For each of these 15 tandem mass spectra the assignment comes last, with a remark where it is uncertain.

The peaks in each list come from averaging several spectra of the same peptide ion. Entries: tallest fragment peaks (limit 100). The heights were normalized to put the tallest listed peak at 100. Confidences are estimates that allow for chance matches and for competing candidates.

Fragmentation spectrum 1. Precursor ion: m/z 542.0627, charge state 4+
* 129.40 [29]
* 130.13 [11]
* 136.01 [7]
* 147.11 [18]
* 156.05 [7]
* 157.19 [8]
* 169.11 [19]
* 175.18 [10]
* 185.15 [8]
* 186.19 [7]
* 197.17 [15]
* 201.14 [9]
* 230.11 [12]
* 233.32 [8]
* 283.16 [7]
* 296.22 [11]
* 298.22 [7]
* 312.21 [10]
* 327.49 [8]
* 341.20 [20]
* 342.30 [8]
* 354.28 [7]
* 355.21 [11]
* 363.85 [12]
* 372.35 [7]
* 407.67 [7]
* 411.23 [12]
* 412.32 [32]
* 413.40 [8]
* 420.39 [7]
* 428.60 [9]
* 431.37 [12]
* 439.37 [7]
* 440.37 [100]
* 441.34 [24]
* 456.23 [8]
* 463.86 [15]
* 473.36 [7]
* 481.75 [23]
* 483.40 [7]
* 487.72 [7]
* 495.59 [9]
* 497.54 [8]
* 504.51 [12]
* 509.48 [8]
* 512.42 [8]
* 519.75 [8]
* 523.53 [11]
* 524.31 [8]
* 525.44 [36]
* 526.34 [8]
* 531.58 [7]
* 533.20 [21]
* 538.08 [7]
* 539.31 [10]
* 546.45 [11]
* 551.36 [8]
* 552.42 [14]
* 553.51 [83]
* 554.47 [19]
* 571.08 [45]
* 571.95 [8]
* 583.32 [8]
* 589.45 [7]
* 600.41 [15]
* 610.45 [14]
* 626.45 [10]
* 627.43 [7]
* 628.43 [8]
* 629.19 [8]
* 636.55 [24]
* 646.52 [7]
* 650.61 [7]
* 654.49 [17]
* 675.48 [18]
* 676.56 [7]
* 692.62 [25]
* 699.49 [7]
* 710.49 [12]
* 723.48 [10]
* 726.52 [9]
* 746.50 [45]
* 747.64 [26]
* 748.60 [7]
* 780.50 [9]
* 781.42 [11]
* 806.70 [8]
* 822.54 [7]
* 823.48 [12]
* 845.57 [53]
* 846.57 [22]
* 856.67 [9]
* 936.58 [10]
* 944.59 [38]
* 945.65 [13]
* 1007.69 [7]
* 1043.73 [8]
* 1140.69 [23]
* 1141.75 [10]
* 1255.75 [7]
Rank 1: RIAVITQGADPVVVAEDGKVK
Probability correct: 99%
Could also be: none close
Fragment matches: y1 at 147.11, y4 at 431.37, y5 at 546.45, y6 at 675.48, y7 at 746.50, y8 at 845.57, y9 at 944.59, y10 at 1043.73, y11 at 1140.69, y11++ at 571.08, y12 at 1255.75, y12++ at 628.43, y14++ at 692.62, b3 at 341.20, b4 at 440.37, b5 at 553.51, b6 at 654.49, b8++ at 420.39, b14++ at 710.49, y1-NH3 at 130.13, b6-H2O at 636.55, b8-NH3 at 822.54, b10-H2O at 1007.69, b10-H2O++ at 504.51, a4 at 412.32, a5 at 525.44, a6 at 626.45, b4 isotope at 441.34, b5 isotope at 554.47, y6 isotope at 676.56, y7 isotope at 747.64, y8 isotope at 846.57, y9 isotope at 945.65, y11 isotope at 1141.75

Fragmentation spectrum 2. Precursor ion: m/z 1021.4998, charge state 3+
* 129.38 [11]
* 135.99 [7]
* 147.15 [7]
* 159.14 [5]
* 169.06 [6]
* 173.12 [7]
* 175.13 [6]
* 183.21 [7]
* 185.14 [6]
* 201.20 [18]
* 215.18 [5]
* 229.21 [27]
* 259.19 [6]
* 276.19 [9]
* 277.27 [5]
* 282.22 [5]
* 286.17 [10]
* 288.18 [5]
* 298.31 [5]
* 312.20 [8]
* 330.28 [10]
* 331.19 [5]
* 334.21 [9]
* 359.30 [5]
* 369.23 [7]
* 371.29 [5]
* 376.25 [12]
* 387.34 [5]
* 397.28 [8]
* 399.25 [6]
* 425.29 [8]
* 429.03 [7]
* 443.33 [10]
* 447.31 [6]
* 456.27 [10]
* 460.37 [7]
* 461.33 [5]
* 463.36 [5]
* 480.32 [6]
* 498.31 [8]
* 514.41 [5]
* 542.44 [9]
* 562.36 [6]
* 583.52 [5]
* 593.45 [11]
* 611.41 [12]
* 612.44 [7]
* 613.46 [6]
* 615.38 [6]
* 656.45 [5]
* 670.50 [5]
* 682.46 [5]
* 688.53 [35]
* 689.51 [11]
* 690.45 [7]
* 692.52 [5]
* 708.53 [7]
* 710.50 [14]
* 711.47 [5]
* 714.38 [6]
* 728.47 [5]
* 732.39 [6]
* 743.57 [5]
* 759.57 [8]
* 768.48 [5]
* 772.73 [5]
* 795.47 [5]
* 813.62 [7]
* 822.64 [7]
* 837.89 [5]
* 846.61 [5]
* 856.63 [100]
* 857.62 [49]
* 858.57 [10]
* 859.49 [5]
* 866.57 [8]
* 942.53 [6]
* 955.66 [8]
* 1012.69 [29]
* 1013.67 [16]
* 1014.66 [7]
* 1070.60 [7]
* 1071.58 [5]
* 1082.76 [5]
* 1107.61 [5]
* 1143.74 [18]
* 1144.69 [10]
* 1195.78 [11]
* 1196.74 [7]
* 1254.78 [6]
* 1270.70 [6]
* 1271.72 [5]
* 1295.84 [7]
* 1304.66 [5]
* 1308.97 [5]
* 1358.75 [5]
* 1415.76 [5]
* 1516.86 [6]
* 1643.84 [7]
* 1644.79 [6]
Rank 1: VEFADSTVSSGHSPLEFQ[Deamidated]MGVPAPMTLVK
Probability correct: 99%
Could also be: none close
Fragment matches: y1 at 147.15, y4 at 460.37, y6 at 688.53, y7 at 759.57, y8 at 856.63, y9 at 955.66, y10 at 1012.69, y11 at 1143.74, y13++ at 710.50, y21++ at 1107.61, y25++ at 1308.97, b2 at 229.21, b3 at 376.25, b4 at 447.31, b5 at 562.36, b8++ at 425.29, b13 at 1304.66, b16 at 1643.84, y4-NH3 at 443.33, y6-H2O at 670.50, y12-H2O at 1254.78, b7-H2O at 732.39, a2 at 201.20, y6 isotope at 689.51, y8 isotope at 857.62, y10 isotope at 1013.67, y11 isotope at 1144.69, b16 isotope at 1644.79

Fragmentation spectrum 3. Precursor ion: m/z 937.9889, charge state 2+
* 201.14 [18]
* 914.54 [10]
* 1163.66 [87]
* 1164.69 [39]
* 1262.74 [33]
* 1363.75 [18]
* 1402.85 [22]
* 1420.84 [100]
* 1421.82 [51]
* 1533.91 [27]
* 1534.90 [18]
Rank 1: VNQIGTVTESIEAALDSK
Probability correct: 90%
Could also be: none close
Fragment matches: y11 at 1163.66, y12 at 1262.74, y13 at 1363.75, y14 at 1420.84, y15 at 1533.91, y14-H2O at 1402.85, a9 at 914.54, y11 isotope at 1164.69, y14 isotope at 1421.82, y15 isotope at 1534.90

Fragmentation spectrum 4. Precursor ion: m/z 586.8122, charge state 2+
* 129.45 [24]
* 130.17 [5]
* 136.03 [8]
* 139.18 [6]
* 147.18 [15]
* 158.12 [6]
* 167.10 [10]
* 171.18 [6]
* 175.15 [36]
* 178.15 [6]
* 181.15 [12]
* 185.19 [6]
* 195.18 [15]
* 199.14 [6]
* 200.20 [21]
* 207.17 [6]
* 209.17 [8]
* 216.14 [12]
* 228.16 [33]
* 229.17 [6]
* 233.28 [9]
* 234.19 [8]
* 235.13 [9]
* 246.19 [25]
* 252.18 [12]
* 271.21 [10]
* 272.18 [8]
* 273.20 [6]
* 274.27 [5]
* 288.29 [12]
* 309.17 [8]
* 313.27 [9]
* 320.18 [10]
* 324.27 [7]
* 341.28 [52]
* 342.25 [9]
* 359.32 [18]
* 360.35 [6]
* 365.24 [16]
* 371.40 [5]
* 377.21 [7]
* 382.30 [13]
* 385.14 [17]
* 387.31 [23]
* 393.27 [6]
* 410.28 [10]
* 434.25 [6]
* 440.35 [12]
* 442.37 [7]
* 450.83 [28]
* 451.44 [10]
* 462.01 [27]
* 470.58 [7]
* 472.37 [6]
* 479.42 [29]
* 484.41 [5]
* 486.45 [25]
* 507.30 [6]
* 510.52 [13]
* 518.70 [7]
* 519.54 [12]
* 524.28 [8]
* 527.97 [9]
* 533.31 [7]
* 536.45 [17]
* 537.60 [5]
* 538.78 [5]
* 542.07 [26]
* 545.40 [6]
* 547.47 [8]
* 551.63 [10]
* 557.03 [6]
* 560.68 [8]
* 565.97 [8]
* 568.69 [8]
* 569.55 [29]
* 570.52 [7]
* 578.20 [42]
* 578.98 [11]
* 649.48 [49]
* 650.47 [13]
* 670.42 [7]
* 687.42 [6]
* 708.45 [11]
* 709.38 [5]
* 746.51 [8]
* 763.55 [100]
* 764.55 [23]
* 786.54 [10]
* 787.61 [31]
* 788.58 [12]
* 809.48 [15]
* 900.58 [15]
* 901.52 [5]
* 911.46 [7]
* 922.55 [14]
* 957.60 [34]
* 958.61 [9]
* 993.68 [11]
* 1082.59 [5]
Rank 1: TNGHNYVVLR
Probability correct: 99%
Could also be: none close
Fragment matches: y1 at 175.15, y2 at 288.29, y3 at 387.31, y4 at 486.45, y5 at 649.48, y6 at 763.55, y7 at 900.58, y7++ at 450.83, y8 at 957.60, y8++ at 479.42, y9++ at 536.45, b2 at 216.14, b3 at 273.20, b4 at 410.28, b5 at 524.28, b6 at 687.42, b7 at 786.54, y1-NH3 at 158.12, y2-NH3 at 271.21, y6-NH3 at 746.51, b2-NH3 at 199.14, b4-NH3 at 393.27, b5-NH3 at 507.30, b6-NH3 at 670.42, y6++ or a4 at 382.30, p-H2O++ at 578.20, imm Y at 136.03, y5 isotope at 650.47, y6 isotope at 764.55, y7 isotope at 901.52, y8 isotope at 958.61

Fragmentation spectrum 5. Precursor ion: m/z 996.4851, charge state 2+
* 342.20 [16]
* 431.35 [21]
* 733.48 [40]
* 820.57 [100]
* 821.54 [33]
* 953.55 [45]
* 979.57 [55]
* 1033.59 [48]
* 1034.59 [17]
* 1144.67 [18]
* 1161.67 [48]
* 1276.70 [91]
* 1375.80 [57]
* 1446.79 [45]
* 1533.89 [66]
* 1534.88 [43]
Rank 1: TSGGGVSAVDQNVSGSAITER
Probability correct: 90%
Could also be: none close
Fragment matches: y7 at 733.48, y8 at 820.57, y10 at 1033.59, y11 at 1161.67, y12 at 1276.70, y13 at 1375.80, y14 at 1446.79, y15 at 1533.89, b5-H2O at 342.20, a6 at 431.35, y11-NH3 or a13 at 1144.67, y8 isotope at 821.54, y10 isotope at 1034.59, y15 isotope at 1534.88

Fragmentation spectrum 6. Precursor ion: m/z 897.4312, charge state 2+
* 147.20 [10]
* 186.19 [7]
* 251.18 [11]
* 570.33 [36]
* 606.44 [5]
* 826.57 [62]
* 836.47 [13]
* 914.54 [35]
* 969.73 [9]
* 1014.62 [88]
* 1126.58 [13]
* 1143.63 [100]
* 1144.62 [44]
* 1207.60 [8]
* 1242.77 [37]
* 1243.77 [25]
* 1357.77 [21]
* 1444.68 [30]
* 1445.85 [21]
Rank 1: SVYSDVETSGTVPEPAR
Probability correct: 90%
Could also be: none close
Fragment matches: y8 at 826.57, y10 at 1014.62, y11 at 1143.63, y12 at 1242.77, y13 at 1357.77, y14 at 1444.68, b11 at 1126.58, b12-H2O at 1207.60, y11 isotope at 1144.62, y12 isotope at 1243.77, y14 isotope at 1445.85

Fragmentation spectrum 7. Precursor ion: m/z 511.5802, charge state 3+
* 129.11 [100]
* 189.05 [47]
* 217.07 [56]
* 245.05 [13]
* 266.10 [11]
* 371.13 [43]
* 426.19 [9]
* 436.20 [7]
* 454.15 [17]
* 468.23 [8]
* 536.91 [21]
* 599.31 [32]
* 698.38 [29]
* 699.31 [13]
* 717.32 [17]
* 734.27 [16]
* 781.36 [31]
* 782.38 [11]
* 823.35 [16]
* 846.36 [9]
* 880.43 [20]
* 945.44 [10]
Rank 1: TDEDKVM[Oxidation]VLDSHK
Probability correct: 90%
Could also be: none close
Fragment matches: y3 at 371.13, y5 at 599.31, y6 at 698.38, y9++ at 536.91, b2 at 217.07, y1-H2O at 129.11, y2-H2O at 266.10, a2 at 189.05, y6 isotope at 699.31

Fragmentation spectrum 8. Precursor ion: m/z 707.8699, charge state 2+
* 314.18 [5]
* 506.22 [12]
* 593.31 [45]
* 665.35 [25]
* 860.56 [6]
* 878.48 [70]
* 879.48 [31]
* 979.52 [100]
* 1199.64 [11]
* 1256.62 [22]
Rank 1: SAGGYTTLASLAFR
Probability correct: 90%
Could also be: none close
Fragment matches: y4 at 506.22, y5 at 593.31, y8 at 878.48, y9 at 979.52, y11 at 1199.64, y12 at 1256.62, y8-H2O at 860.56, y8 isotope at 879.48

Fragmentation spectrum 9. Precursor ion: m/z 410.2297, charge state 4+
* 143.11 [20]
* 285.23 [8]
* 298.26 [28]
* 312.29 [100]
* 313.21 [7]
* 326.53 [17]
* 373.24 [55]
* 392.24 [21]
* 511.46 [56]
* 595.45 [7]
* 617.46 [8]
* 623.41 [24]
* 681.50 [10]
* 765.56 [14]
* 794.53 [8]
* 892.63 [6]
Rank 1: RSEIHGLVELLESR
Probability correct: 90%
Could also be: none close
Fragment matches: y5 at 617.46, b3 at 373.24, b5 at 623.41, b5++ at 312.29, b8 at 892.63, b8+++ at 298.26, b9++ at 511.46, a5 at 595.45, a7 at 765.56

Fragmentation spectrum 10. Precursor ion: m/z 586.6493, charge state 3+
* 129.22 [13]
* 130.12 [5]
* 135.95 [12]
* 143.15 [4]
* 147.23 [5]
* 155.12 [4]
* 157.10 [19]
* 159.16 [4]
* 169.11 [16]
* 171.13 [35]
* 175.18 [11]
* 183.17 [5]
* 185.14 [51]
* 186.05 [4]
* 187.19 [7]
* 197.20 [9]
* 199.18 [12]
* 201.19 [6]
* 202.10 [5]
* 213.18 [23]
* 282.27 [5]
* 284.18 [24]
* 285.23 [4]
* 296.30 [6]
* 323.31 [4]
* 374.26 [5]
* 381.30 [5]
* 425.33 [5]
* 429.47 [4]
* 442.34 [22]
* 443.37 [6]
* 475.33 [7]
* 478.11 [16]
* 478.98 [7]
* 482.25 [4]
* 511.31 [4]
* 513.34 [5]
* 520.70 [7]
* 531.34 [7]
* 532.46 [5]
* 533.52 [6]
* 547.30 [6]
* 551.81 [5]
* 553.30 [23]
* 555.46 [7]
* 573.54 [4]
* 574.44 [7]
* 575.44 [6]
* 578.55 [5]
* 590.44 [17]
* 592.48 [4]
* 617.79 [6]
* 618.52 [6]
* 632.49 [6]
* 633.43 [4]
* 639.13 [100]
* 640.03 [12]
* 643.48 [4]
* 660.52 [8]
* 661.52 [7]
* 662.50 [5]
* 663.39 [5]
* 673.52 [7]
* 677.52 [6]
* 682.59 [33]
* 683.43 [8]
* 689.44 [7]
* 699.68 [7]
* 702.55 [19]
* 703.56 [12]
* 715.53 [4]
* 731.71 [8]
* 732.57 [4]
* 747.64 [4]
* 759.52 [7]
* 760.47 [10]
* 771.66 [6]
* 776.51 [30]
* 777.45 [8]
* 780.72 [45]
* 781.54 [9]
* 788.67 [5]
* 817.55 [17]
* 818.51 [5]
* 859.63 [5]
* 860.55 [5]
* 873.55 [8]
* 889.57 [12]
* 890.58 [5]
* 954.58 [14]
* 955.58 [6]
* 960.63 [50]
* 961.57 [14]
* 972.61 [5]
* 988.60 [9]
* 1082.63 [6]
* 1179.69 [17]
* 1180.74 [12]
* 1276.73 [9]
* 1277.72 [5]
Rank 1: TPPVSPPQHDFLPGLR
Probability correct: 99%
Could also be: none close
Fragment matches: y1 at 175.18, y4 at 442.34, y5 at 555.46, y6 at 702.55, y7 at 817.55, y8 at 954.58, y8++ at 478.11, y9 at 1082.63, y10 at 1179.69, y10++ at 590.44, y11 at 1276.73, y11++ at 639.13, y12++ at 682.59, y14++ at 780.72, y15+++ at 553.30, b2 at 199.18, b3 at 296.30, b5 at 482.25, y1-H2O at 157.10, y4-NH3 at 425.33, a2 at 171.13, y4 isotope at 443.37, y7 isotope at 818.51, y8 isotope at 955.58, y10 isotope at 1180.74, y11 isotope at 1277.72

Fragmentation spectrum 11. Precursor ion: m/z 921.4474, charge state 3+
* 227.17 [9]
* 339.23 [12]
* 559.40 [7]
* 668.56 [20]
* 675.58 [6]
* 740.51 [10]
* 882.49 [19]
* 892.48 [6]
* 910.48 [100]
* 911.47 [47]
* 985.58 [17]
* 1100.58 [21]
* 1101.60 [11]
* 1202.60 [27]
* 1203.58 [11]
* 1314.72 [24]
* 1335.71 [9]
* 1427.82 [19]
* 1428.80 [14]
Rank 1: SNHPAC[Carbamidomethyl]SGVPQTVIITDMNYYPVAK
Probability correct: 90%
Could also be: none close
Fragment matches: y6 at 740.51, y8 at 985.58, y9 at 1100.58, y11 at 1314.72, y12 at 1427.82, b3 at 339.23, b9 at 910.48, b13 at 1335.71, b13++ at 668.56, y5-H2O at 559.40, b9-H2O at 892.48, a9 at 882.49, b9 isotope at 911.47, y9 isotope at 1101.60, y12 isotope at 1428.80

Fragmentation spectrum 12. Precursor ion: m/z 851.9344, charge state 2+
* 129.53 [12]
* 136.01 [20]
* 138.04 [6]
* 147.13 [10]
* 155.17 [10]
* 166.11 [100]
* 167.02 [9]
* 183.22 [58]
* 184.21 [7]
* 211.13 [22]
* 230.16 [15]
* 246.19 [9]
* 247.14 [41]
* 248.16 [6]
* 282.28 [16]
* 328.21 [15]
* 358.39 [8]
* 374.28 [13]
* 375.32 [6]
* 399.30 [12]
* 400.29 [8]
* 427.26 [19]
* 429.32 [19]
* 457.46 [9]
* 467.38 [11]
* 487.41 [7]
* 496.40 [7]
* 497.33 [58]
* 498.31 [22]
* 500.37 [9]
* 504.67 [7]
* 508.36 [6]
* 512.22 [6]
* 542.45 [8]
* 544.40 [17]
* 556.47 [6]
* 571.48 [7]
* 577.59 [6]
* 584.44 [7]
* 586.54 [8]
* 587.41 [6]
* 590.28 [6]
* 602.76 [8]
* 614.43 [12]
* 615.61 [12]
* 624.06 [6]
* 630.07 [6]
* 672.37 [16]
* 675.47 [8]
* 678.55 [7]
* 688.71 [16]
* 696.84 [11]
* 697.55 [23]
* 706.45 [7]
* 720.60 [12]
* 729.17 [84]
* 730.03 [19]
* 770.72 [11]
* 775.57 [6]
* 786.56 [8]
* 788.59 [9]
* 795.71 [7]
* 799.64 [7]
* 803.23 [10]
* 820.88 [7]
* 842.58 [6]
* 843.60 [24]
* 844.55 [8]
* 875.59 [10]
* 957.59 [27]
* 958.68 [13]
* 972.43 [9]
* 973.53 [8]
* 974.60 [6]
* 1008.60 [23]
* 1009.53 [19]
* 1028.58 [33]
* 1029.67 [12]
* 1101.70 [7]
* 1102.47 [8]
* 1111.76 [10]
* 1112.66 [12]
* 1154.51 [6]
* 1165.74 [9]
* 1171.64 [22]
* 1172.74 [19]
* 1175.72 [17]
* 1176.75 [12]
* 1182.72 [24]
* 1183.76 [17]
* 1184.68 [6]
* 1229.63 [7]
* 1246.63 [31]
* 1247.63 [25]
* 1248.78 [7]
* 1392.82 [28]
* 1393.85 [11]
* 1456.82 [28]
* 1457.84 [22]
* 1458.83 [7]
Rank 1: VM[Oxidation]PIAM[Oxidation]ANGNGAGLGAVK
Probability correct: 99%
Could also be: none close
Fragment matches: y1 at 147.13, y2 at 246.19, y4 at 374.28, y5 at 487.41, y6 at 544.40, y8 at 672.37, y9 at 786.56, y11 at 957.59, y12 at 1028.58, y13 at 1175.72, y14 at 1246.63, y14++ at 624.06, y16 at 1456.82, y16++ at 729.17, b2 at 247.14, b6 at 675.47, y14-NH3 at 1229.63, b8-H2O at 842.58, a4 at 429.32, a5 at 500.37, y11 isotope at 958.68, y12 isotope at 1029.67, y13 isotope at 1176.75, y14 isotope at 1247.63

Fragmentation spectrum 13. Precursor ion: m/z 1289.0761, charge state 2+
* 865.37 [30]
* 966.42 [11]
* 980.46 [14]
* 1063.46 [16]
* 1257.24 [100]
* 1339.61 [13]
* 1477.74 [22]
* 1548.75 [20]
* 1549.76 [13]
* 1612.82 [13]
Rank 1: SKGDGDYELASDVLM[Oxidation]DDFLWER
Probability correct: 60%
Could also be: none close
Fragment matches: y6 at 865.37, y7 at 980.46, y10 at 1339.61, y13 at 1612.82

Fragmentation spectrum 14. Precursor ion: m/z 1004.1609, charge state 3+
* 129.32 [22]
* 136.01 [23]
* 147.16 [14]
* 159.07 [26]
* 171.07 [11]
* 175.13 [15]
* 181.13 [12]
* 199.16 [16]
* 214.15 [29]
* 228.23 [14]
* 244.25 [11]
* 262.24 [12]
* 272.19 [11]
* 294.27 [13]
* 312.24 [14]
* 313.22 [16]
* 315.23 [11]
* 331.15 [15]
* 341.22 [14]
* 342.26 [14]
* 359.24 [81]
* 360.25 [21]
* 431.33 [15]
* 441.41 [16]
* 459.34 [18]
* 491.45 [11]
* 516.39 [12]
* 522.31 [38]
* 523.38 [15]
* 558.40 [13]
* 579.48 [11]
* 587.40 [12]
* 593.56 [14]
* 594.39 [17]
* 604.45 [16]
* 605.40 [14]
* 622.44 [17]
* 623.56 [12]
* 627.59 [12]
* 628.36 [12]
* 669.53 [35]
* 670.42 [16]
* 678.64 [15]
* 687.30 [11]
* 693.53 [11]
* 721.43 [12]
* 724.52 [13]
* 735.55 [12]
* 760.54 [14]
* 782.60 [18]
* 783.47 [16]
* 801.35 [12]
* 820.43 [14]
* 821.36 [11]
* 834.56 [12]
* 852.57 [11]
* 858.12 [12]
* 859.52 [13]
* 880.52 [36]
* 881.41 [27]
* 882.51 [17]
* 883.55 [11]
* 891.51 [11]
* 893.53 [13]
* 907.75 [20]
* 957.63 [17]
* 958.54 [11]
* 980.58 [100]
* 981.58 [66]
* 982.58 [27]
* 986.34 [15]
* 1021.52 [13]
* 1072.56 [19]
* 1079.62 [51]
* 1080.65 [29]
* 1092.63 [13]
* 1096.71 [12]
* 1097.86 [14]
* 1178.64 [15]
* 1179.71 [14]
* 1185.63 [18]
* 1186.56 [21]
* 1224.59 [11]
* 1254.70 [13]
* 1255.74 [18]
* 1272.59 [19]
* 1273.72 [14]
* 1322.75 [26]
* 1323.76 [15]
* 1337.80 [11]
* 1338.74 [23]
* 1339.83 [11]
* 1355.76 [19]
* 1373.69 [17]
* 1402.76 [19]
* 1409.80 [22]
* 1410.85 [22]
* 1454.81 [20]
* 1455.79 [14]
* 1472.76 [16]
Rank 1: VNYSNEIHDLSTVQ[Deamidated]SGSVVPTLFYPDK
Probability correct: 99%
Could also be: none close
Fragment matches: y1 at 147.16, y2 at 262.24, y3 at 359.24, y4 at 522.31, y5 at 669.53, y6 at 782.60, y7 at 883.55, y8 at 980.58, y9 at 1079.62, y10 at 1178.64, y12 at 1322.75, y13 at 1409.80, b2 at 214.15, b7 at 820.43, b9 at 1072.56, b10 at 1185.63, b10++ at 593.56, b11 at 1272.59, b12 at 1373.69, b13 at 1472.76, b14++ at 801.35, y3-H2O at 341.22, b18-H2O++ or b8 at 957.63, imm Y at 136.01, y3 isotope at 360.25, y4 isotope at 523.38, y5 isotope at 670.42, y8 isotope at 981.58, y9 isotope at 1080.65, y10 isotope at 1179.71, b11 isotope at 1273.72, y12 isotope at 1323.76, y13 isotope at 1410.85

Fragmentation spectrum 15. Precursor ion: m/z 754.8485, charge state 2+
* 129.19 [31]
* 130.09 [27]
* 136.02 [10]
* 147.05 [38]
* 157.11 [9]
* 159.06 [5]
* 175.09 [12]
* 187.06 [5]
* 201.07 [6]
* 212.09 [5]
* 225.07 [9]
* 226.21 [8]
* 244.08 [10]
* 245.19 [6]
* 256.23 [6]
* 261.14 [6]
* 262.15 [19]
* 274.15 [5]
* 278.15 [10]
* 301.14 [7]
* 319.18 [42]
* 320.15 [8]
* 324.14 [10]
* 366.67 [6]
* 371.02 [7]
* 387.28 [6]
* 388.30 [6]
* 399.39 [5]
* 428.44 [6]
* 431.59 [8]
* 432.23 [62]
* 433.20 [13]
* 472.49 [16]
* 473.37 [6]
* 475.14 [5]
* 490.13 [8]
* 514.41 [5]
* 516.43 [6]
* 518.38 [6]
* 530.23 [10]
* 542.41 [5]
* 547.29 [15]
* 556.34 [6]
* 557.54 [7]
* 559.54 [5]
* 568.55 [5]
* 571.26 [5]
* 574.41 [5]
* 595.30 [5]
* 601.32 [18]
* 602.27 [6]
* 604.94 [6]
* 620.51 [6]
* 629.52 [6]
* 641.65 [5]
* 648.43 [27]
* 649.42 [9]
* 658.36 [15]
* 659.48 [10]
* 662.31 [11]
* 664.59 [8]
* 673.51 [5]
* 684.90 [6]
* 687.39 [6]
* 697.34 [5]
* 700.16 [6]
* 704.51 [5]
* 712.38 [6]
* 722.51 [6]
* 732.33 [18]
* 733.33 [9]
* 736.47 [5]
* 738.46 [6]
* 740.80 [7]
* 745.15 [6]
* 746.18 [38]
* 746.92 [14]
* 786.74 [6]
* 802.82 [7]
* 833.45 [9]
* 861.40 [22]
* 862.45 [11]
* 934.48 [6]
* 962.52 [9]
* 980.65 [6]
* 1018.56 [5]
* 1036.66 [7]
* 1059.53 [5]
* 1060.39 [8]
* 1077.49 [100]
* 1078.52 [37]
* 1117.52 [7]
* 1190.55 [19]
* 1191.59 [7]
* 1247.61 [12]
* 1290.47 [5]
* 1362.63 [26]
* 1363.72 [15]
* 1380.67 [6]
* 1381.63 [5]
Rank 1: RVSEEMETDLGDK
Probability correct: 99%
Could also be: none close
Fragment matches: y1 at 147.05, y2 at 262.15, y3 at 319.18, y4 at 432.23, y5 at 547.29, y6 at 648.43, b2 at 256.23, b5 at 601.32, b6 at 732.33, b7 at 861.40, b8 at 962.52, b9 at 1077.49, b10 at 1190.55, b11 at 1247.61, b12 at 1362.63, y2-H2O at 244.08, y3-H2O at 301.14, y5-NH3 at 530.23, b9-H2O at 1059.53, b9-NH3 at 1060.39, a1 at 129.19, a8 at 934.48, p-H2O++ at 746.18, y4 isotope at 433.20, b5 isotope at 602.27, y6 isotope at 649.42, b6 isotope at 733.33, b7 isotope at 862.45, b9 isotope at 1078.52, b10 isotope at 1191.59, b12 isotope at 1363.72

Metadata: Material from Zea mays was analysed. MS/MS fragmentation: HCD. Fragment m/z values are accurate only to about 0.5.